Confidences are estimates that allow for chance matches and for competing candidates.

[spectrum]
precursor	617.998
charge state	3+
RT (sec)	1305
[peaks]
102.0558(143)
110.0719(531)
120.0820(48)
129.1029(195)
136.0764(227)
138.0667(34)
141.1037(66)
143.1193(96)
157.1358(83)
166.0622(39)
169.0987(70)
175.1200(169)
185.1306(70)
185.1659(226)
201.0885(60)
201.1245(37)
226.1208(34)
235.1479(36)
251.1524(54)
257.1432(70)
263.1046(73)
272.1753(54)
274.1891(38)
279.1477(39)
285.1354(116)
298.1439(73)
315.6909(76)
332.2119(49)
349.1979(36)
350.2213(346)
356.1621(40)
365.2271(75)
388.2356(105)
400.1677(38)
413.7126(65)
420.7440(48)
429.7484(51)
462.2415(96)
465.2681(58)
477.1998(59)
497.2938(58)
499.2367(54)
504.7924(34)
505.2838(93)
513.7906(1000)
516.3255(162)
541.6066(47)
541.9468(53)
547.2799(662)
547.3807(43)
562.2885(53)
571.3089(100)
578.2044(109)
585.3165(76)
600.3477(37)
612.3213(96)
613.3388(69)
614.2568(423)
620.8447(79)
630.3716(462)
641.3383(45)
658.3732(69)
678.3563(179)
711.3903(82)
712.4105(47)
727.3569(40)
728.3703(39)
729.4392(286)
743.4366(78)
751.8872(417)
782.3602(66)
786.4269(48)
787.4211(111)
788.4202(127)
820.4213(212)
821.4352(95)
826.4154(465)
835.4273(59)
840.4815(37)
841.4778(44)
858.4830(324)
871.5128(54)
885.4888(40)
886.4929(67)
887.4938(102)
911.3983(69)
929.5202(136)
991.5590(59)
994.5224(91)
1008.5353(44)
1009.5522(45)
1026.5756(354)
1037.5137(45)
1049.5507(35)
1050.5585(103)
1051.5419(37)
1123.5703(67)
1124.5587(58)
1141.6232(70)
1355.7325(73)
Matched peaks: 175.1200: y1 +R, 274.1891: y2 +V, 388.2356: y3 +N, 516.3255: y4 +K, 630.3716: y5 +N, 315.6909: y5^2, 729.4392: y6 +V, 365.2271: y6^2, 858.4830: y7 +E, 429.7484: y7^2, 929.5202: y8 +A, 465.2681: y8^2, 1026.5756: y9 +P, 513.7906: y9^2, 1141.6232: y10 +D, 571.3089: y10^2, 620.8447: y11^2 +V, 678.3563: y12^2 +D, 751.8872: y13^2 +F, 820.4213: y14^2 +H, 547.2799: y14^3, 350.2213: b3 +VIH, 497.2938: b4 +F, 612.3213: b5 +D, 711.3903: b6 +V, 826.4154: b7 +D, 413.7126: b7^2, 462.2415: b8^2 +P, 994.5224: b9 +A, 613.3388: y5-NH3, 712.4105: y6-NH3, 840.4815: y7-H2O, 841.4778: y7-NH3, 420.7440: y7-H2O^2, 1009.5522: y9-NH3, 504.7924: y9-H2O^2, 505.2838: y9-NH3^2, 1123.5703: y10-H2O, 1124.5587: y10-NH3, 562.2885: y10-H2O^2, 332.2119: b3-H2O, 185.1659: a2, 141.1037: int. PA-CO, 169.0987: int. PA, 201.0885: int. AE, 251.1524: int. IH, 257.1432: int. HF-CO, 263.1046: int. FD, 285.1354: int. HF, 298.1439: int. PAE, 400.1677: int. HFD, 477.1998: int. FDVD, 499.2367: int. HFDV, 102.0558: immonium E, 110.0719: immonium H, 120.0820: immonium F
Suggested sequence: VIHFDVDPAEVNKNVR
Confidence: 99%
Runners-up: n/a
Molecular formula: C82H130N24O25
Bond coverage: 14 of 15
Order not shown by the fragments: V1-I2

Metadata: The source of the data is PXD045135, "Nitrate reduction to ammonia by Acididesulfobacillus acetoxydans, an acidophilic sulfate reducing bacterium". Taxonomy: Acididesulfobacillus acetoxydans. Digestion protease: trypsin. Peptides were fragmented with HCD and the spectra were recorded on Orbitrap Exploris 480.